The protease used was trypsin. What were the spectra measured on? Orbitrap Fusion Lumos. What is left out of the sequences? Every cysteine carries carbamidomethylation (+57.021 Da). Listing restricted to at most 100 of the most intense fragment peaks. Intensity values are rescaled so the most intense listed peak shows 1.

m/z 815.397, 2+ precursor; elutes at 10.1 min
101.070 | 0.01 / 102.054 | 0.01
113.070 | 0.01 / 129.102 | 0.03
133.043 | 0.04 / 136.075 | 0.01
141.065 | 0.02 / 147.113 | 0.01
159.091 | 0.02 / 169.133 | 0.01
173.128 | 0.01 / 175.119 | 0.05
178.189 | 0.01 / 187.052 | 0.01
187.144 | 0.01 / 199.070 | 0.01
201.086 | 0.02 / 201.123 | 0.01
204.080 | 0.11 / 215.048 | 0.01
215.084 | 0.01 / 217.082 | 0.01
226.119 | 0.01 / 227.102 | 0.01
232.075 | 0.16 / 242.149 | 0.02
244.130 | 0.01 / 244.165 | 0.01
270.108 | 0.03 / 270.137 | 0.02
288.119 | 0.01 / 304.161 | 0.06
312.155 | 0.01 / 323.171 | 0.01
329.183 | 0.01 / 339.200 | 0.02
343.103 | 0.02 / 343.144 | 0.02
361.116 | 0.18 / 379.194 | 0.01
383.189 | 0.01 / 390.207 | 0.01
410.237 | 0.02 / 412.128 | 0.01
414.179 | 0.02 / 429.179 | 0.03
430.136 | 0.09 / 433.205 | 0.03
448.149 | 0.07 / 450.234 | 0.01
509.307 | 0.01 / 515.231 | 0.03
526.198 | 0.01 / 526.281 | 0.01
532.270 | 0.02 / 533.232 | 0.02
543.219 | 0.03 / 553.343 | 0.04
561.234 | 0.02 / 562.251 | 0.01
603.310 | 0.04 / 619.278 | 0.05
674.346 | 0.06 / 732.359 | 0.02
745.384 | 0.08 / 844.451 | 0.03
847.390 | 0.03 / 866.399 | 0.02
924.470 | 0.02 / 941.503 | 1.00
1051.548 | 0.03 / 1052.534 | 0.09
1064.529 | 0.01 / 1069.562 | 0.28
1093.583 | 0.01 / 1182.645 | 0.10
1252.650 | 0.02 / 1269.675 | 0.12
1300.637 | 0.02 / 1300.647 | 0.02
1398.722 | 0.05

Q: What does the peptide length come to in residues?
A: Number of residues: 15.

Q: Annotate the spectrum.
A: 175.119 [y(1) +R], 304.161 [y(2) +E], 433.205 [y(3) +E], 532.270 [y(4) +V], 603.310 [y(5) +A], 674.346 [y(6) +A], 745.384 [y(7) +A], 844.451 [y(8) +V], 941.503 [y(9) +P], 1069.562 [y(10) +Q], 1182.645 [y(11) +L], 1269.675 [y(12) +S], 1398.722 [y(13) +E], 232.075 [b(2) +CA], 361.116 [b(3) +E], 448.149 [b(4) +S], 561.234 [b(5) +L], 924.470 [y(9)-NH3], 1051.548 [y(10)-H2O], 1052.534 [y(10)-NH3], 526.281 [y(10)-H2O++], 1252.650 [y(12)-NH3], 343.103 [b(3)-H2O], 430.136 [b(4)-H2O], 543.219 [b(5)-H2O], 133.043 [a(1)], 204.080 [a(2)], 173.128 [internal SL-CO], 199.070 [internal ES-H2O], 201.086 [internal AE], 201.123 [internal SL], 217.082 [internal ES], 226.119 [internal QP], 242.149 [internal LQ], 270.108 [internal AES-H2O], 288.119 [internal AES], 329.183 [internal SLQ], 339.200 [internal LQP], 410.237 [internal PVAAA], 509.307 [internal PVAAAV], 101.070 [immonium Q], 102.054 [immonium E]

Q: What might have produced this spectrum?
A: CAESLQPVAAAVEER (firm, 99%)

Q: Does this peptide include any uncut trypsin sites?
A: No.

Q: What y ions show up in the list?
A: y1, y2, y3, y4, y5, y6, y7, y8, y9, y10, y11, y12 and y13.

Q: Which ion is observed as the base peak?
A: The peak at m/z 941.503 is assigned to y(9), which represents the last 9 residues (PVAAAVEER), charge 1+.